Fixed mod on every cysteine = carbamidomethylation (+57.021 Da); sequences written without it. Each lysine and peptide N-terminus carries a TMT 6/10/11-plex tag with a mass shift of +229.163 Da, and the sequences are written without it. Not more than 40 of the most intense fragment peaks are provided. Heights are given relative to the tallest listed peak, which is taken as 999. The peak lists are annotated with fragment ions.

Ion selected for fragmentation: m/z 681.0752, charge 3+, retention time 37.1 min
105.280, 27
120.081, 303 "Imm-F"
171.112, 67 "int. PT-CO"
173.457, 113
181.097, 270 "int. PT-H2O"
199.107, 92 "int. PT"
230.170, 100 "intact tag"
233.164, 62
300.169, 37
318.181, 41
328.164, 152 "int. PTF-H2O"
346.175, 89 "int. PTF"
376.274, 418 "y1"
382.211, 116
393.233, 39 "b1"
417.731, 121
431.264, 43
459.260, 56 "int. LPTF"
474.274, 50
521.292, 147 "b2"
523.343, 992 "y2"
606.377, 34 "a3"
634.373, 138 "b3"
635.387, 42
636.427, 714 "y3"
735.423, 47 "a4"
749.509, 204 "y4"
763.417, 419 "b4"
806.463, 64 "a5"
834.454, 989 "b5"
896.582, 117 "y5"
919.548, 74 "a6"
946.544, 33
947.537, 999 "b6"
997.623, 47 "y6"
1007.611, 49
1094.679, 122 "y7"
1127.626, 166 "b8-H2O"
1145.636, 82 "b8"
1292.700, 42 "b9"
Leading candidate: YQIEALPTFILFK, 0.99
Molecular formula: C95[13C]8H159N17[15N]2O23 | Theoretical neutral mass: 2040.2065 Da | Cleavages seen: 12 of 12 | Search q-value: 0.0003 | Order not shown by the fragments: none

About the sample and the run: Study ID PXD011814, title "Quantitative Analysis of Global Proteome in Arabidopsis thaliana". In terms of species, the sample is from Arabidopsis thaliana. The sample: material: seedling. Protease: trypsin. The mass spectrometer used was Q Exactive, with HCD as the fragmentation method.